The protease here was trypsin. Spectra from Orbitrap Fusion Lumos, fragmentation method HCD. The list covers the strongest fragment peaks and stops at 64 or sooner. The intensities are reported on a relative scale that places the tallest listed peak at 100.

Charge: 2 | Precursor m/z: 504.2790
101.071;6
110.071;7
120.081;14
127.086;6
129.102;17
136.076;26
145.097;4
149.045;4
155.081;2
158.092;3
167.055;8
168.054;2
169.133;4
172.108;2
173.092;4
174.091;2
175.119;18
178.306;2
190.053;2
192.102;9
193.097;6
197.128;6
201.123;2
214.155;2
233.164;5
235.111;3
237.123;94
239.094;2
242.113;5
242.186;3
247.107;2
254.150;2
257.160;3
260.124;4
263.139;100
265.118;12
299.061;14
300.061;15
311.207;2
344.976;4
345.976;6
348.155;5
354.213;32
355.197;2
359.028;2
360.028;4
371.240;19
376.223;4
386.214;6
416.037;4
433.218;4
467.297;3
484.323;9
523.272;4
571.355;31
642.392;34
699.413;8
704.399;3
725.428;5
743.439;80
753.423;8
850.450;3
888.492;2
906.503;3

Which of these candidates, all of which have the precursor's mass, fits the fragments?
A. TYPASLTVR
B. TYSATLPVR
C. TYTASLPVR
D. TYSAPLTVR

C
Matched b and y ions stand at 4 for A, 6 for B, 8 for C and 4 for D.

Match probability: 99%
Assignments:
175.119 → y1
371.240 → y3
484.323 → y4
571.355 → y5
642.392 → y6
743.439 → y7
906.503 → y8
265.118 → b2
158.092 → y1-NH3
257.160 → y2-NH3
354.213 → y3-NH3
467.297 → y4-NH3
725.428 → y7-H2O
888.492 → y8-H2O
247.107 → b2-H2O
348.155 → b3-H2O
237.123 → a2
145.097 → internal TA-CO
155.081 → internal TA-H2O
169.133 → internal PV-CO
173.092 → internal TA
197.128 → internal PV
201.123 → internal SL
242.113 → internal TAS-H2O
260.124 → internal TAS
136.076 → imm Y